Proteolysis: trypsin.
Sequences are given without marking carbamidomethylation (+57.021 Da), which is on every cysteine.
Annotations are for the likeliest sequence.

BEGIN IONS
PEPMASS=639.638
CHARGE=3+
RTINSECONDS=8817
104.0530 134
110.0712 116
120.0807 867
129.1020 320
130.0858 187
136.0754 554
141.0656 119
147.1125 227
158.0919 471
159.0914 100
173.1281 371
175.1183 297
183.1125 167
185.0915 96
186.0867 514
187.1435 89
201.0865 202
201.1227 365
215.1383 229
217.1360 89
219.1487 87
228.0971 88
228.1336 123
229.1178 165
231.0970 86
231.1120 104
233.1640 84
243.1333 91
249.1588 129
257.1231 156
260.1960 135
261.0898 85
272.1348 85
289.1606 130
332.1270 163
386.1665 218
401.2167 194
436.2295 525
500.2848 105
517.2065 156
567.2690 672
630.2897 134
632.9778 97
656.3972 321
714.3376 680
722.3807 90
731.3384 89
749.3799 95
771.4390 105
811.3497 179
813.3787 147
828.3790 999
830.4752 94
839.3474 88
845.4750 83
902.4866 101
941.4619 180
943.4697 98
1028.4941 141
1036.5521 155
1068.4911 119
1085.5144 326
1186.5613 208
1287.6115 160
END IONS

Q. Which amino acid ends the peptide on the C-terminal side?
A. R, that is, arginine.

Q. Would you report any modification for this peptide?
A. None.

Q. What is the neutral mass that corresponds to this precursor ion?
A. 1915.892 Da [(m/z − 1.00728) × 3].

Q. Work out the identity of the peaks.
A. {"y(1) +R": 175.1183, "y(2) +N": 289.1606, "y(3) +F": 436.2295, "y(4) +M": 567.2690, "y(5) +F": 714.3376, "y(6) +N": 828.3790, "y(7) +L": 941.4619, "y(8) +S": 1028.4941, "y(9) +G": 1085.5144, "y(10) +T": 1186.5613, "y(11) +T": 1287.6115, "b(2) +NA": 186.0867, "b(3) +A": 257.1231, "b(4) +E": 386.1665, "b(5) +M": 517.2065, "b(6) +L": 630.2897, "b(7) +T": 731.3384, "y(2)-NH3": 272.1348, "y(6)-NH3": 811.3497, "y(9)-NH3": 1068.4911, "a(2)": 158.0919, "internal SL-CO": 173.1281, "internal SL-H2O": 183.1125, "internal LT-CO": 187.1435, "internal AE": 201.0865, "internal SL": 201.1227, "internal LT": 215.1383, "internal LN": 228.1336, "internal EM": 261.0898, "internal AEM": 332.1270, "imm(M)": 104.0530, "imm(F)": 120.0807}

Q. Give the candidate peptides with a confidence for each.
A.
1. NAAEMLTTGSLNFMFNR: confident, 99%

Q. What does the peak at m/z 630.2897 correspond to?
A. m/z: 630.2897 | Ion: b(6) | Description: the first 6 residues (NAAEML), charge 1+

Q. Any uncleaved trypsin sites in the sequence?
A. No, none.